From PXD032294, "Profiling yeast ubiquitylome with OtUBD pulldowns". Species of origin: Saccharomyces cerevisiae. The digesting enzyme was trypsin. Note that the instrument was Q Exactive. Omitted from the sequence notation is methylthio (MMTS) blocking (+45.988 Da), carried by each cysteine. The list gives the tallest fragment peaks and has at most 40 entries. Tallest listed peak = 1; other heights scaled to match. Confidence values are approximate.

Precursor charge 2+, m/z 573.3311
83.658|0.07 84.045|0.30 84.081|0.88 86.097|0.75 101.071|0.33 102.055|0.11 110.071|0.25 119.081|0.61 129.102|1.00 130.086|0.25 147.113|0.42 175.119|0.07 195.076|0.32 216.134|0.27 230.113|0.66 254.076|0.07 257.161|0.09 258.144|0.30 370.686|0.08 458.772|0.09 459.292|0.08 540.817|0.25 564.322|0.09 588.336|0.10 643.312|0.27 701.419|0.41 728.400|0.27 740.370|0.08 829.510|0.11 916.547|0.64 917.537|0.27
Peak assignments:
| m/z | ion |
|---|---|
| 147.113 | y1 +K |
| 459.292 | y4 +ALQ |
| 588.336 | y5 +E |
| 701.419 | y6 +L |
| 829.510 | y7 +K |
| 916.547 | y8 +S |
| 458.772 | y8^2 |
| 230.113 | b2 +TQ |
| 129.102 | y1-18 |
| 130.086 | y1-17 |
| 257.161 | y2-18 |
| 258.144 | y2-17 |
| 564.322 | p-18^2 |
| 216.134 | int(SK) |
| 84.045 | imm(E-18) |
| 84.081 | imm(K-17) |
| 86.097 | imm(L/I) |
| 101.071 | imm(Q) |
| 102.055 | imm(E) |
Peptide matches:
#1 TQSKLEALQK, almost certain, 99%
PTMs: none
Monoisotopic mass: 1144.6452 Da
Error: +2.1 ppm
Share of listed intensity explained: 73%
Cleavages seen: 6 of 9
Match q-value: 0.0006
Protein: Very-long-chain 3-oxoacyl-CoA reductase (IFA38, P38286)
Position in protein: 95-104
Organism: Saccharomyces cerevisiae
Measured neutral mass: 1144.648 Da
Order taken from the database: T1-Q2, A7-Q9